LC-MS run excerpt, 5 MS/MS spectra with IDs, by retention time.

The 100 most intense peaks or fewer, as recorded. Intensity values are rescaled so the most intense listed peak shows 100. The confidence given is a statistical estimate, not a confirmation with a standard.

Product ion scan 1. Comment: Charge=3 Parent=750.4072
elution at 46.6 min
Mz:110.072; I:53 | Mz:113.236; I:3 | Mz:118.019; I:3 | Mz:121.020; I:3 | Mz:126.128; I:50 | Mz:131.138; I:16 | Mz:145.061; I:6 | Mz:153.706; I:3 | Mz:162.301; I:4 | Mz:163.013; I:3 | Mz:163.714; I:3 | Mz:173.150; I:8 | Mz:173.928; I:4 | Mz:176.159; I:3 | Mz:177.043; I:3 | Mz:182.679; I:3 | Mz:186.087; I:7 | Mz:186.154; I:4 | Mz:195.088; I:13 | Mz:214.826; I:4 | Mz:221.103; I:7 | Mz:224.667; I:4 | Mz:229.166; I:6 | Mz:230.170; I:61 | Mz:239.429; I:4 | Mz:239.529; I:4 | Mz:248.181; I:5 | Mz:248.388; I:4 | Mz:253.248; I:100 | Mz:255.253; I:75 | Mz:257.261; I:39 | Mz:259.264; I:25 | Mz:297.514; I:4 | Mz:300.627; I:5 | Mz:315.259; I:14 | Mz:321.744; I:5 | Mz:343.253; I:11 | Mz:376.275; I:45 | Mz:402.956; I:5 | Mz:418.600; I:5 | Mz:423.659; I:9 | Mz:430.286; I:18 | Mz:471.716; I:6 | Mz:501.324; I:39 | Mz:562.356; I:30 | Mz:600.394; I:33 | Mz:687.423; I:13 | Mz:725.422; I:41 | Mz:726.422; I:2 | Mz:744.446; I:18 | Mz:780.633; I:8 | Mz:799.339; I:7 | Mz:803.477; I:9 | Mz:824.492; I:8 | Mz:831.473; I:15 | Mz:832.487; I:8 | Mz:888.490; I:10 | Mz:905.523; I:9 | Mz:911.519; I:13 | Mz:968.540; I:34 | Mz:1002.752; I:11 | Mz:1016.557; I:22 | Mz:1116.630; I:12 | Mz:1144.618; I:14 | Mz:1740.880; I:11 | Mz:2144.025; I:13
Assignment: [TMT6plex]-ISAVSGSGQQHGSVYWK[TMT6plex]
Certainty: 99%
Other possibilities: none
Elemental formula: C95[13C]8H159N25[15N]2O29
Precursor mass error: -0.4 ppm
From protein: Xylulose kinase (KIW84_050626, A0A9D5ACC0)
Position in protein: 92-108
Species: Pisum sativum
Stretches of unproven order: none
Identified fragments:
110.072 Imm-H
126.128 tag reporter
131.138 tag reporter
145.061 internal-SG
186.087 internal-GQ
195.088 internal-HG
230.170 tag ion
315.259 a1
343.253 b1
376.275 y1
430.286 b2
501.324 b3
562.356 y2
600.394 b4
687.423 b5
725.422 y3
726.422 y3 isotope
744.446 b6
803.477 a7
824.492 y4
831.473 b7
888.490 b8
911.519 y5
968.540 y6
1016.557 b9
1144.618 b10

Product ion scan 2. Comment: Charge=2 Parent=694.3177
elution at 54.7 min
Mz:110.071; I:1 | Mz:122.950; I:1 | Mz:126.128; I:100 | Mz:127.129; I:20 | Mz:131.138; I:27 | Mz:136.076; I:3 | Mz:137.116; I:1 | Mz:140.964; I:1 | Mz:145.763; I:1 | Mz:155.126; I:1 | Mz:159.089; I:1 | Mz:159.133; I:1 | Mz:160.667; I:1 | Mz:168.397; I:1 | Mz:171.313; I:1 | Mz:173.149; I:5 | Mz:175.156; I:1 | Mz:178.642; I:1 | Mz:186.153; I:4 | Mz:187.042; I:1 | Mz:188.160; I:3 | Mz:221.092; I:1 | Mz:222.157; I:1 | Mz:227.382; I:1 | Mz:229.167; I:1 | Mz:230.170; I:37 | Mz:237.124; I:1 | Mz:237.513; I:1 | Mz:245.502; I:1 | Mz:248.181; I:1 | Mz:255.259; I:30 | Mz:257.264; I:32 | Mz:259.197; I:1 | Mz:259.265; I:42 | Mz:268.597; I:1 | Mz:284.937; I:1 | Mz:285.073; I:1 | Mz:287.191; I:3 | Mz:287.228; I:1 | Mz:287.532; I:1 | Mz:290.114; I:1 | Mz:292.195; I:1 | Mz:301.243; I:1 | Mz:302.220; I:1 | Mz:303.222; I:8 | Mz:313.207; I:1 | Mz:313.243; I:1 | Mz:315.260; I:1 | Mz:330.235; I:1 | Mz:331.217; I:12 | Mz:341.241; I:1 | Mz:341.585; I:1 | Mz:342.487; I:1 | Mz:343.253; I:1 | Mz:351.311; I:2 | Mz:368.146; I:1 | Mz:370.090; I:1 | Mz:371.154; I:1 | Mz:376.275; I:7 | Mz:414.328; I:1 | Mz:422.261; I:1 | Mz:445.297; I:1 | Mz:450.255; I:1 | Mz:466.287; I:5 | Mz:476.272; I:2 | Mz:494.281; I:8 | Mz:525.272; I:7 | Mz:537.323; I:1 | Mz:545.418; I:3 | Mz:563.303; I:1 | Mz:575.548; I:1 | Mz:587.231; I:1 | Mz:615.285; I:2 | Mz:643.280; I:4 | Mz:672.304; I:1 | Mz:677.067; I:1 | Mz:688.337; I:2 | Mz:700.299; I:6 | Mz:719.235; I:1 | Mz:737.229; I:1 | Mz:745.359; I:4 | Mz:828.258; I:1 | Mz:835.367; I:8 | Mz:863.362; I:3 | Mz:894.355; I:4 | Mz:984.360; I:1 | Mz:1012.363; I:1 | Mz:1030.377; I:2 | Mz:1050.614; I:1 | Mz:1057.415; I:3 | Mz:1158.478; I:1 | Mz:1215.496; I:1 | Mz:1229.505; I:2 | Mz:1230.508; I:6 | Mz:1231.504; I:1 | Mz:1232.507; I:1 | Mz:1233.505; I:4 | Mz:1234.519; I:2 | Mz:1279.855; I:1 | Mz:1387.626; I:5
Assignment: [+229.1629]-TYC[+45.9877]GYC[+45.9877]K[+229.1629]
Certainty: 90%
Other possibilities: none
From protein: Glutaredoxin (KIW84_053388, A0A9D5AG68)
Position in protein: 39-45
Species: Pisum sativum
Identified fragments:
126.128 tag reporter
127.129 tag reporter
131.138 tag reporter
136.076 Imm-Y
230.170 tag ion
303.222 a1
331.217 b1
370.090 internal-YC[+45.9877]G
376.275 y1
466.287 a2
476.272 b2-H2O
494.281 b2
525.272 y2
615.285 a3
643.280 b3
672.304 a4
688.337 y3
700.299 b4
745.359 y4
835.367 a5
863.362 b5
894.355 y5
984.360 a6
1012.363 b6
1057.415 y6
1387.626 p

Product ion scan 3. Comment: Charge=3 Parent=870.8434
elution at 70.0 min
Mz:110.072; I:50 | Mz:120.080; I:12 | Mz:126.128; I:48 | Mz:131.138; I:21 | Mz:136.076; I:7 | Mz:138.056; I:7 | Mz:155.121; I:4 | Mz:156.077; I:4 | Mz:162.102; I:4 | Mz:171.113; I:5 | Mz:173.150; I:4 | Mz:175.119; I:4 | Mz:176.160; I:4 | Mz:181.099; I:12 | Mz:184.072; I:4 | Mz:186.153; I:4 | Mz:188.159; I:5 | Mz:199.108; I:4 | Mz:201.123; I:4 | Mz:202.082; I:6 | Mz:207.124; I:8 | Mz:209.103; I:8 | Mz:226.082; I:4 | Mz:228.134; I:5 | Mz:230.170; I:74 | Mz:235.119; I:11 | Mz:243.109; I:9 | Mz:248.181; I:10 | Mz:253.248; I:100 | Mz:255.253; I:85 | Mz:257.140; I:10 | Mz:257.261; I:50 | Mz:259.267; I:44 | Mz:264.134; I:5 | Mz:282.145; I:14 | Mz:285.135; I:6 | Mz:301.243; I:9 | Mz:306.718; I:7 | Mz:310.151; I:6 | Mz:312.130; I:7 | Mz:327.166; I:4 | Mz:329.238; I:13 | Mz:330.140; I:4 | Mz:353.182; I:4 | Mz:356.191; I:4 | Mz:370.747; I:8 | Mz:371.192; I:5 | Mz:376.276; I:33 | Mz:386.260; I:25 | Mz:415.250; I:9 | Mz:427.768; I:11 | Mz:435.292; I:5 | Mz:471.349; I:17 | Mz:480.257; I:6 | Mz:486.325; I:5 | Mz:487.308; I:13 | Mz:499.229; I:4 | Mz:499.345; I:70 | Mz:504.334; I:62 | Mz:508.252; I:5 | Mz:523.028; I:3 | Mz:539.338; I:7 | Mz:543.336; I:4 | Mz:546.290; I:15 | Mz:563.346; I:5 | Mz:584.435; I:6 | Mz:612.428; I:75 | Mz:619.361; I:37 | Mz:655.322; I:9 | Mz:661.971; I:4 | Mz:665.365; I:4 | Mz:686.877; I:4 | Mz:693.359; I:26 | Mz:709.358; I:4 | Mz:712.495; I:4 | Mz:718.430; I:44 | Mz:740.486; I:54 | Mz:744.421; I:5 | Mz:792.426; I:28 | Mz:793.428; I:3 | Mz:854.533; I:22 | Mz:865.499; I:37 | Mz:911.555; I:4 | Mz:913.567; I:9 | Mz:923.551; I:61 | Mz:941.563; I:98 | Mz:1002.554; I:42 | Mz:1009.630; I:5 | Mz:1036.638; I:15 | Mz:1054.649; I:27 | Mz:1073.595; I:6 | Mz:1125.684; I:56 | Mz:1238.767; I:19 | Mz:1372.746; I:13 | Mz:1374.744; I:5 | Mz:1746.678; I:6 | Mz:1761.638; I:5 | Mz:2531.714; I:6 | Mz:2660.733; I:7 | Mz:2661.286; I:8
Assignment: [TMT6plex]-VGLIQNSIALPTTAHFVDQK[TMT6plex]
Certainty: 99%
Other possibilities: none
Elemental formula: C113[13C]8H198N28[15N]2O33
Precursor mass error: +5.2 ppm
From protein: Beta-ureidopropionase (KIW84_072599, A0A9D4VLP2)
Position in protein: 97-116
Species: Pisum sativum
Stretches of unproven order: P11-T13
Identified fragments:
110.072 Imm-H
120.080 Imm-F
126.128 tag reporter
131.138 tag reporter
171.113 internal-GL
181.099 internal-PT-H2O
184.072 internal-NS-H2O
199.108 internal-PT
201.123 internal-SI
202.082 internal-NS
209.103 internal-AH
230.170 tag ion
243.109 internal-QN
257.140 internal-HF-CO
285.135 internal-HF
301.243 a1
310.151 internal-TAH
312.130 internal-QNS-H2O
329.238 b1
330.140 internal-QNS
356.191 internal-IQN
371.192 internal-PTTA
376.276 y1
386.260 b2
471.349 a3
486.325 y2-H2O
487.308 y2-NH3
499.229 internal-HFVD
499.345 b3
504.334 y2
508.252 internal-PTTAH
584.435 a4
612.428 b4
619.361 y3
655.322 internal-PTTAHF
686.877 y10²⁺
712.495 a5
718.430 y4
740.486 b5
854.533 b6
865.499 y5
913.567 a7
923.551 b7-H2O
941.563 b7
1002.554 y6
1036.638 b8-H2O
1054.649 b8
1073.595 y7
1125.684 b9
1238.767 b10
1372.746 y10

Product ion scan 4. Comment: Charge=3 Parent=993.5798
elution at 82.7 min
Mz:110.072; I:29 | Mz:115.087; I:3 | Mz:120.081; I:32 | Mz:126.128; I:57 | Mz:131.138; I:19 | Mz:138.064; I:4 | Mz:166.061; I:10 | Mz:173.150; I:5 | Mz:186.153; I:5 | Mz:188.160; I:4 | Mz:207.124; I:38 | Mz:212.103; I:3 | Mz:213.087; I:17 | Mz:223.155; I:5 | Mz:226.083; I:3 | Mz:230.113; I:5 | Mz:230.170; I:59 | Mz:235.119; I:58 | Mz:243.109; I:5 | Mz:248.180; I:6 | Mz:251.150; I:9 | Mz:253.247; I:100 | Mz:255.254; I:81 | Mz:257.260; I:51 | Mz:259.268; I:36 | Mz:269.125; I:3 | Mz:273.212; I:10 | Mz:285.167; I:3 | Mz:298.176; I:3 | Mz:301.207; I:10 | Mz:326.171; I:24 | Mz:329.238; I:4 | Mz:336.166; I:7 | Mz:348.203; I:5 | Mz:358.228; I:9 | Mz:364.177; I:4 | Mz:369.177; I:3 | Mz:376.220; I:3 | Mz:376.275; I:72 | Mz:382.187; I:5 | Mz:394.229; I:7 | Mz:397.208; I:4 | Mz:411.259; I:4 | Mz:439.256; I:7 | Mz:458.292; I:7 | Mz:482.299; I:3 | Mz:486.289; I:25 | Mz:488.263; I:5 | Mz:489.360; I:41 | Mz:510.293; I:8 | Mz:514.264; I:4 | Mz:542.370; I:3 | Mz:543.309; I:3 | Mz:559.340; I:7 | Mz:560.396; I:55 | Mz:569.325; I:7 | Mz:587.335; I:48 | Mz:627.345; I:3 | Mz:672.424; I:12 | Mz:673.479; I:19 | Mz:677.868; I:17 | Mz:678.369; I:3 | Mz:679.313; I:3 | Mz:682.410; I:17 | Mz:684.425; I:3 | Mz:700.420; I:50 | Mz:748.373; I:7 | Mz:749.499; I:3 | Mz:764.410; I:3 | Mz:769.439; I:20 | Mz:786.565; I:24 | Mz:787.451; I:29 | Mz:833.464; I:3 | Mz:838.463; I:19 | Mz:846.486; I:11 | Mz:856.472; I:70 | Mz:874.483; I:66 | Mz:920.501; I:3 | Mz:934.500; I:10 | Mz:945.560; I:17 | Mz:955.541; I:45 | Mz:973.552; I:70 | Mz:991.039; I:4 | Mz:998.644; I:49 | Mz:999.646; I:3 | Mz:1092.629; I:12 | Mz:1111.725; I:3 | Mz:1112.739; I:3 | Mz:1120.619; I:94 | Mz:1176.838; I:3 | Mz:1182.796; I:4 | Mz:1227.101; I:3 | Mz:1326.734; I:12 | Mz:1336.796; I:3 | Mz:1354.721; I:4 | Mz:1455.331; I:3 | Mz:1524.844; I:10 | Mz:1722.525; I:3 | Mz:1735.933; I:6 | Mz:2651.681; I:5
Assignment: [TMT6plex]-AGQTISSVFPHLGTQNLPDLIAIK[TMT6plex]
Certainty: 99%
Other possibilities: none
Elemental formula: C130[13C]8H226N32[15N]2O38
Precursor mass error: +5.7 ppm
From protein: Probable N-acetyl-gamma-glutamyl-phosphate reductase, chloroplastic (KIW84_063014, A0A9D5A921)
Position in protein: 107-130
Species: Pisum sativum
Stretches of unproven order: P10-H11, L12-G13, T14-N16, P18-D19
Identified fragments:
110.072 Imm-H
120.081 Imm-F
126.128 tag reporter
131.138 tag reporter
207.124 internal-PH-CO
212.103 internal-QT-H2O
213.087 internal-PD
223.155 internal-HL-CO
230.113 internal-QT
230.170 tag ion
235.119 internal-PH
243.109 internal-QN
251.150 internal-HL
273.212 a1
301.207 b1
326.171 internal-LPD
348.203 internal-PHL
358.228 b2
376.275 y1
382.187 internal-FPH
439.256 internal-LPDL
458.292 a3
486.289 b3
489.360 y2
510.293 internal-PDLIA
559.340 a4
560.396 y3
569.325 b4-H2O
587.335 b4
672.424 a5
673.479 y4
677.868 b11²⁺
678.369 b11²⁺ isotope
682.410 b5-H2O
700.420 b5
769.439 b6-H2O
786.565 y5
787.451 b6
846.486 a7
856.472 b7-H2O
874.483 b7
934.500 b16²⁺
945.560 a8
955.541 b8-H2O
973.552 b8
991.039 b17²⁺
998.644 y7
999.646 y7 isotope
1092.629 a9
1111.725 y8
1112.739 y8 isotope
1120.619 b9
1326.734 a11
1336.796 y10-NH3
1354.721 b11
1524.844 b13
1735.933 b15-H2O

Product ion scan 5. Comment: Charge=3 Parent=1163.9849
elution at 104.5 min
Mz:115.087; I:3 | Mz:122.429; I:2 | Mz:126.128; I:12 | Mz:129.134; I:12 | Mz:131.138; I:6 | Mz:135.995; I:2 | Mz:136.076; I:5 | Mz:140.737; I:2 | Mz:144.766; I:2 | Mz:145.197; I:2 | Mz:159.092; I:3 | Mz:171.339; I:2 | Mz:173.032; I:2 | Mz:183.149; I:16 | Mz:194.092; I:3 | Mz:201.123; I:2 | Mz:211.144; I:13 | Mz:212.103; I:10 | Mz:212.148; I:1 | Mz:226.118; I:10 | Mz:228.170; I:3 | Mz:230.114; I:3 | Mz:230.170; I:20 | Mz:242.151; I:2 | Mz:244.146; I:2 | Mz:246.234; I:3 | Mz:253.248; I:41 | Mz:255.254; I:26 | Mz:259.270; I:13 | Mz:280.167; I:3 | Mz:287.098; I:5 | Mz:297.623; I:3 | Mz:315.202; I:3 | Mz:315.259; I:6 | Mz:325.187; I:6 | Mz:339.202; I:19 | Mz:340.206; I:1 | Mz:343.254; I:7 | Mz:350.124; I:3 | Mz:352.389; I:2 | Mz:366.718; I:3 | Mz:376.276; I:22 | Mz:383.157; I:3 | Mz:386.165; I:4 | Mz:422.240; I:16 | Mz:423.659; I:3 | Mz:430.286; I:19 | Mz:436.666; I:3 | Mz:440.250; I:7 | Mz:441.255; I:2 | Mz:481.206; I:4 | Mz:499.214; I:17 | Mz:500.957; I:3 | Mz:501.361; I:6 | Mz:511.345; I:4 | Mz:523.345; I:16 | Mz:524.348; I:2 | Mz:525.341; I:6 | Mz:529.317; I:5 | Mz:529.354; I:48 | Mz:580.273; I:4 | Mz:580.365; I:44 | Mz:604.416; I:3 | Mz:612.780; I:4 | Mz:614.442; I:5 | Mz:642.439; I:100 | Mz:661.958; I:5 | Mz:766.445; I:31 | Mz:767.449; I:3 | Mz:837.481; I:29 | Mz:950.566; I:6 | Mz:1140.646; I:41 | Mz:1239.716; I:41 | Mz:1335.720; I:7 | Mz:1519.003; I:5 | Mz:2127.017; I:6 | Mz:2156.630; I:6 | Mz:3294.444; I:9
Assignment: [TMT6plex]-ISVLPQTGDVPLQTLYSLNGDVIAWGFK[TMT6plex]
Certainty: 90%
Other possibilities: none
Elemental formula: C157[13C]8H259N35[15N]2O45
Precursor mass error: +0.1 ppm
From protein: DUF642 domain-containing protein (KIW84_055842, A0A9D4WXS4)
Position in protein: 126-153
Species: Pisum sativum
Stretches of unproven order: P5-D9, P11-L18, N19-V22
Identified fragments:
126.128 tag reporter
129.134 tag reporter
131.138 tag reporter
136.076 Imm-Y
159.092 Imm-W
183.149 internal-LP-CO
201.123 internal-SL
211.144 internal-LP
212.103 internal-QT-H2O
212.148 internal-LP isotope
226.118 internal-PQ
230.114 internal-QT
230.170 tag ion
242.151 internal-LQ
287.098 internal-NGD
315.259 a1
339.202 internal-LPQ
340.206 internal-LPQ isotope
343.254 b1
376.276 y1
386.165 internal-NGDV
430.286 b2
440.250 internal-LPQT
441.255 internal-LPQT isotope
499.214 internal-PQTGD
501.361 a3
511.345 b3-H2O
523.345 y2
524.348 y2 isotope
529.354 b3
580.365 y3
614.442 a4
642.439 b4
766.445 y4
767.449 y4 isotope
837.481 y5
950.566 y6
1140.646 b9
1239.716 b10
1335.720 y10

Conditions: Source species: Lathyrus oleraceus subsp. oleraceus. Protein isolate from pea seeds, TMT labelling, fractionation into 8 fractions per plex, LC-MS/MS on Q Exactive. Experimental condition: material: seed protein isolate. Digestion protease: trypsin. Spectrometer: Q Exactive.